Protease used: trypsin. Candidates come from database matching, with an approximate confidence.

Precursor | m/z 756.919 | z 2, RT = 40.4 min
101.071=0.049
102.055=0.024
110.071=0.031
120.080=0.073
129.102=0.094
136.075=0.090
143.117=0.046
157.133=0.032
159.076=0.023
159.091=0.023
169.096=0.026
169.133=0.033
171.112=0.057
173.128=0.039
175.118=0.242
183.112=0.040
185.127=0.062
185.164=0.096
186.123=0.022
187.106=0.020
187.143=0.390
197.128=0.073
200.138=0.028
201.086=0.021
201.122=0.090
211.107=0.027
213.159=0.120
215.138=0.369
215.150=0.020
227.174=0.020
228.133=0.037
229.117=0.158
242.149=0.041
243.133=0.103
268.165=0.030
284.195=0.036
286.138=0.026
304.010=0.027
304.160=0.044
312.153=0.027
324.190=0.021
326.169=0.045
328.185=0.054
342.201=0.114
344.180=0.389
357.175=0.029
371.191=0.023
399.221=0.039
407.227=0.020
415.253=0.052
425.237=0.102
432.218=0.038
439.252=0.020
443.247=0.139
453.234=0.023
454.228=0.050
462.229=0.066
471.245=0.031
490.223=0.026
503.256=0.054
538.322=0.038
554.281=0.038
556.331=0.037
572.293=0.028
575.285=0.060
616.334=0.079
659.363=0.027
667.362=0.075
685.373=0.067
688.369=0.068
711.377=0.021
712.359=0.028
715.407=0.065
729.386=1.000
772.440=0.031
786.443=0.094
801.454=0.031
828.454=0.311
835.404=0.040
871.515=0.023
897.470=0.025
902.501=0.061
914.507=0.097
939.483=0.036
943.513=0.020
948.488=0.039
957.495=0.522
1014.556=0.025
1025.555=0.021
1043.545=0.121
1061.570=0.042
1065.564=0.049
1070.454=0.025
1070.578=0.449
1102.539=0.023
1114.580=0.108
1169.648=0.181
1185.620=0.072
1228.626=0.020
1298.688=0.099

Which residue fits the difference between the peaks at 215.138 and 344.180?
Here the gap is 129.042, a match for glutamate (E) with its residue mass of 129.043.

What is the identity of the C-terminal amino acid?
R, that is, arginine.

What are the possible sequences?
#1 TLEVLEVPAVGTER | high

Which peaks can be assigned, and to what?
- y7, 729.386
- y9, 957.495
- y10, 1070.578
- a2, 187.143
- b3, 344.180
- b2, 215.138
- y8, 828.454
- y1, 175.118
- y11, 1169.648
- int EV, 229.117
- b4, 443.247
- int VL, 213.159
- int LEV, 342.201
- int LE, 243.133
- b4-H2O, 425.237
- y12, 1298.688
- int VL-CO, 185.164
- int EV-CO, 201.122
- b6-H2O, 667.362
- b2-H2O, 197.128
- b6, 685.373
- y4, 462.229
- int AV, 171.112
- a4, 415.253
- int AV-CO, 143.117
- b3-H2O, 326.169
- y2, 304.160
- b5-H2O, 538.322
- b5, 556.331
- int AVG, 228.133
- y9-H2O, 939.483
- int EVLE, 471.245
- int VPA, 268.165
- y7-NH3, 712.359
- int EV-H2O, 211.107
- int PA, 169.096
- E immonium, 102.055
- int GT, 159.076
- int LEV-H2O, 324.190
- y7-H2O, 711.377
- int LEVP, 439.252

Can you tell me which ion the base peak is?
The peak at m/z 729.386 is assigned to y7, which represents the last 7 residues (PAVGTER), charge 1+.

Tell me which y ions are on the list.
y1, y2, y4, y7, y8, y9, y10, y11 and y12.

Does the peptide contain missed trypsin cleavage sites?
No site was missed.